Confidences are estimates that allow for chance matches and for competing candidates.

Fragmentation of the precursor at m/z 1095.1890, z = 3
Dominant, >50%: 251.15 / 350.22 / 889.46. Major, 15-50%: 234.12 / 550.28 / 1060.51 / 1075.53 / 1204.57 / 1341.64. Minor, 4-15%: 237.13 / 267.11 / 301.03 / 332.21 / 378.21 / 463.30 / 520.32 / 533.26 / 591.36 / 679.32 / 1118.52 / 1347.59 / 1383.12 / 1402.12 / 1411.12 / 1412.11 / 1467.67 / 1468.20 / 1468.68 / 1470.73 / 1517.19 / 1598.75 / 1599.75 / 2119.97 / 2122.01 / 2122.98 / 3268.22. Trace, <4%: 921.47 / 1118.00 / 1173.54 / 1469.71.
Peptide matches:
1) IHVIGASNEQN[+0.9840]GMFSVEKHEWPIEPFMR (confidence 95%)
PTMs: deamidation on N11 | Molecular formula: C147H219N39O43S2 | Matched intensity: 85% | Source protein: Plastocyanin-like domain-containing protein (NITMOv2_3660, A0A0K2GHG0) | Position in protein: 1499-1526 | Taxon: Nitrospira moscoviensis
What each peak is: 251.15 [b2], 350.22 [b3], 889.46 [y7], 550.28 [y4], 1075.53 [y8], 1341.64 [y10], 1204.57 [y9], 1060.51 [y17^2], 237.13 [int HV], 1599.75 [y12+i], 591.36 [b6], 332.21 [b3-H2O], 2119.97 [y17], 679.32 [y5], 1598.75 [y12], 463.30 [b4], 1467.67 [y25^2], 1517.19 [y26^2], 1411.12 [y24^2], 1402.12 [y24-H2O^2], 520.32 [b5], 1470.73 [y11+i], 533.26 [y4-NH3], 267.11 [int HE], 1469.71 [y11], 1173.54 [y19-NH3^2], 1118.00 [y18^2], 921.47 [b9]

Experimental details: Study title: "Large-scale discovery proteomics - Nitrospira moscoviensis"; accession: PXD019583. The sample comes from Nitrospira moscoviensis. Recorded for this sample: run type: fraction series; strain: M-1; genome: NZ_CP011801.1; material: cells; medium: NOB mineral salts medium with nitrite; setting: membrane bioreactor, steady state; extract: soluble protein fraction, high pH reversed-phase fractionated; fraction: high pH fraction 7. The proteins underwent trypsin digestion. The spectra were recorded on Q Exactive.